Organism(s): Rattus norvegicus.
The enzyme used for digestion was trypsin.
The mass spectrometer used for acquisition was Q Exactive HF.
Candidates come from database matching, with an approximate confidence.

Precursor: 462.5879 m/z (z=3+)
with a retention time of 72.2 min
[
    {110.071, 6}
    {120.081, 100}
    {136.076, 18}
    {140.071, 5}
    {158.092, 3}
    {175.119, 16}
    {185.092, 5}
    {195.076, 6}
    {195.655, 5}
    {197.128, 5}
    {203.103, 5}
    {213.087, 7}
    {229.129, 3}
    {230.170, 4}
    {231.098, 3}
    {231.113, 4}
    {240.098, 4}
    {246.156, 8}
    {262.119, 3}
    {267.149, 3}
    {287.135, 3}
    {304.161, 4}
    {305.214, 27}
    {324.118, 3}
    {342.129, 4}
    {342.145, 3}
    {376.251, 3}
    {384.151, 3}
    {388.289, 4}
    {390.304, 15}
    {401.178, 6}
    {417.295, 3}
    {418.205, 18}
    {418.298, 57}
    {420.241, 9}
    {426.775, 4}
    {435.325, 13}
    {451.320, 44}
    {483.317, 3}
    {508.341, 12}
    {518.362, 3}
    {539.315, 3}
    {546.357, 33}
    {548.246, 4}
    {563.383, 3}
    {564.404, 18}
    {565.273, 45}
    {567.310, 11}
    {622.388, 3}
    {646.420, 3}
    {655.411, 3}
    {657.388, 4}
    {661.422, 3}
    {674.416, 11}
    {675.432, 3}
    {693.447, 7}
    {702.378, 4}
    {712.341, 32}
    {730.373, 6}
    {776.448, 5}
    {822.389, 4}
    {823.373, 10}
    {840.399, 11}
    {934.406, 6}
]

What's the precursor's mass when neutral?
The value is 1384.742 Da, the product of (m/z − 1.00728) and 3.

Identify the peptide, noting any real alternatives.
* [TMTpro]-LQQFFNER, 99%

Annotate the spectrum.
120.081 imm(F)
158.092 y(1)-NH3
175.119 y(1)
262.119 internal FN
287.135 y(2)-NH3
304.161 y(2)
305.214 whole tag
390.304 a(1)
401.178 y(3)-NH3
418.205 y(3)
418.298 b(1)
518.362 a(2)
546.357 b(2)
548.246 y(4)-NH3
565.273 y(4)
646.420 a(3)
657.388 b(3)-NH3
674.416 b(3)
712.341 y(5)
822.389 y(6)-H2O
823.373 y(6)-NH3
840.399 y(6)